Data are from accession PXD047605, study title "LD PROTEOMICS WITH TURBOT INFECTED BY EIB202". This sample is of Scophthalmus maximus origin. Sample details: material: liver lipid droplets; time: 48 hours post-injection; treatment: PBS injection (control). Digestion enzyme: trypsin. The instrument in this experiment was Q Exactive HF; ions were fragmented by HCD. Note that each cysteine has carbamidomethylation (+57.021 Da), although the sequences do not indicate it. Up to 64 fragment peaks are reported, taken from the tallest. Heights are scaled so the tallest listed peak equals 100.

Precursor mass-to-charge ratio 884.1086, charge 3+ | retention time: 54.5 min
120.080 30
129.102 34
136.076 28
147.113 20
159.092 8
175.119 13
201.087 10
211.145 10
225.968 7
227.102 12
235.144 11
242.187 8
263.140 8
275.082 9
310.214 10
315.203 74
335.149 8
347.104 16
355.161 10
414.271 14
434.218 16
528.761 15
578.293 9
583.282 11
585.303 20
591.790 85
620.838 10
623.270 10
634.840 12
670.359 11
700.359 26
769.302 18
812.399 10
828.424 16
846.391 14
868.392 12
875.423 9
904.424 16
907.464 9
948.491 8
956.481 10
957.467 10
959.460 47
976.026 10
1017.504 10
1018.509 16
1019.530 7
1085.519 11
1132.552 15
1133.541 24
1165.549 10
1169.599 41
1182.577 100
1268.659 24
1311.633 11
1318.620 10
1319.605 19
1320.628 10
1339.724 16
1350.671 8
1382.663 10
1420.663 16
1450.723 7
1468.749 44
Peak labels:
1182.577  y(11)
591.790  y(11)++
315.203  y(3)
959.460  b(8)
1468.749  b(13)
1169.599  b(10)
129.102  y(1)-H2O
120.080  Imm-F
136.076  Imm-Y
700.359  y(7)
1268.659  b(11)
585.303  b(10)++
147.113  y(1)
1339.724  b(12)
828.424  y(8)
528.761  b(9)++
414.271  y(4)
846.391  b(7)
634.840  b(11)++
227.102  int EP
583.282  y(11)-NH3++
235.144  a(2)
670.359  b(12)++
1311.633  y(12)
1085.519  y(10)
1382.663  y(13)
956.481  y(9)
310.214  int PLV
211.145  int IP
1165.549  y(11)-NH3
201.087  int AE
355.161  int PEQ
263.140  b(2)
1450.723  b(13)-H2O
Proposed sequence: YVSPFHDIPLVAEPEQQGNDVPAK
Conf.: near certain, 99%
Theoretical neutral mass: 2649.3075 Da
Error: -1.3 ppm
Matched intensity: 70%
Backbone bonds with an ion: 15 of 23
Protein: inorganic diphosphatase (SMAX5B_011382, A0A2U9BN24)
Organism: Scophthalmus maximus
Measured neutral mass: 2649.304 Da
Residues whose order the peaks leave open: Y1-V2, S3-D7, G18-D20, P22-A23